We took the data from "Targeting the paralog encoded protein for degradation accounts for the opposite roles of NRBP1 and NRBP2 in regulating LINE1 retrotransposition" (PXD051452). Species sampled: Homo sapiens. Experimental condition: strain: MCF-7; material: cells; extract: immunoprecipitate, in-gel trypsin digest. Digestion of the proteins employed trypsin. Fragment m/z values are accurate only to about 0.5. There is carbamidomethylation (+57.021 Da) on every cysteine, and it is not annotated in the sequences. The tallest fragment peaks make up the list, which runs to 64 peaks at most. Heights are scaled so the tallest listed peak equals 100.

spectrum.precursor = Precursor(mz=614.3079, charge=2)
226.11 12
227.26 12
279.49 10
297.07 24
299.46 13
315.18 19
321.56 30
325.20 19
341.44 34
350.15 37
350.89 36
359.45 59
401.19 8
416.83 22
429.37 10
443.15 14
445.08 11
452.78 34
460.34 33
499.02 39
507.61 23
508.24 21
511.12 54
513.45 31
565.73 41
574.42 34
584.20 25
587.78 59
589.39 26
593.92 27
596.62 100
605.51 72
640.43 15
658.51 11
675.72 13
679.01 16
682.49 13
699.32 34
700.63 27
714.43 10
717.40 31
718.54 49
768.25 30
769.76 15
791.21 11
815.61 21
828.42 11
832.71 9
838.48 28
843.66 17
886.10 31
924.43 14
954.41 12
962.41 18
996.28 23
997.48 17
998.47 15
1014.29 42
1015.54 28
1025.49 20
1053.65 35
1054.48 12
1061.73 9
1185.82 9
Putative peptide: [Delta:H(2)C(2)]-AVQADQERER
Confidence in the match: very likely, 85%
Not ruled out: n/a
Calculated monoisotopic mass: 1226.6004 Da | Precursor mass error: +0.7 ppm | Matched intensity: 29% | Cleavages seen: 8 of 9 | Observed mass: 1226.601 Da
Assignments: 297.07 a3+ | 325.20 b3+ | 359.45 y5++ | 416.83 y6++ | 460.34 y3+ | 511.12 b5+ | 565.73 y9++ | 589.39 y4+ | 605.51 p-H2O++ | 717.40 y5+ | 768.25 b7+ | 924.43 b8+ | 1053.65 b9+ | 1054.48 b9+ isotope